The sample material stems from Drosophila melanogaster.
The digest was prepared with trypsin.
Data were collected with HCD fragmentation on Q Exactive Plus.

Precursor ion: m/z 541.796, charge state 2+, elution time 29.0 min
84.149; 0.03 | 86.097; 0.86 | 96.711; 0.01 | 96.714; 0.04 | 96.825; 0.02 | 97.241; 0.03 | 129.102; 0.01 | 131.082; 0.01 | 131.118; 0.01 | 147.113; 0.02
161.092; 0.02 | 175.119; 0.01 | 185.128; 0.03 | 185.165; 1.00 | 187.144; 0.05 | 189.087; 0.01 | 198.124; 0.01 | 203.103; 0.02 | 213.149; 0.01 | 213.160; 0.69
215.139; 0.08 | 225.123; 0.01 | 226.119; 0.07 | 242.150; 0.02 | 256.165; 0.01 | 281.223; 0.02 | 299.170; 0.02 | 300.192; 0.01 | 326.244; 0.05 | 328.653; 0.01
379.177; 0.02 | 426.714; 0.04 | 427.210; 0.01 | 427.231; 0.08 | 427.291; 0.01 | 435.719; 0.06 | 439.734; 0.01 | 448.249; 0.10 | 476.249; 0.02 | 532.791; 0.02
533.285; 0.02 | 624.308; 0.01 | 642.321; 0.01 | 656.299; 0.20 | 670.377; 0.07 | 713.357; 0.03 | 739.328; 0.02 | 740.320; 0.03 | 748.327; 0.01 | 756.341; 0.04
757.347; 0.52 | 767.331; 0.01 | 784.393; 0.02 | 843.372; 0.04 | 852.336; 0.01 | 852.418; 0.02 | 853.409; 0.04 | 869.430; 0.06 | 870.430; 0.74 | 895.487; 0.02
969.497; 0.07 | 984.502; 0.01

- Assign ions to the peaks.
  185.128 y1; 299.170 y2; 427.231 y3; 656.299 y5; 328.653 y5^2+; 757.347 y6; 379.177 y6^2+; 870.430 y7; 435.719 y7^2+; 969.497 y8; 213.160 b2; 326.244 b3; 427.291 b4; 740.320 y6-17; 852.418 y7-18; 853.409 y7-17; 426.714 y7-18^2+; 427.210 y7-17^2+; 476.249 y8-18^2+; 185.165 a2; 532.791 parent-18^2+; 533.285 parent-17^2+; 187.144 internal IT-28; 215.139 internal IT; 86.097 imm L/I

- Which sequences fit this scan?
  IVITNDQNR(+10)
Confidence: confident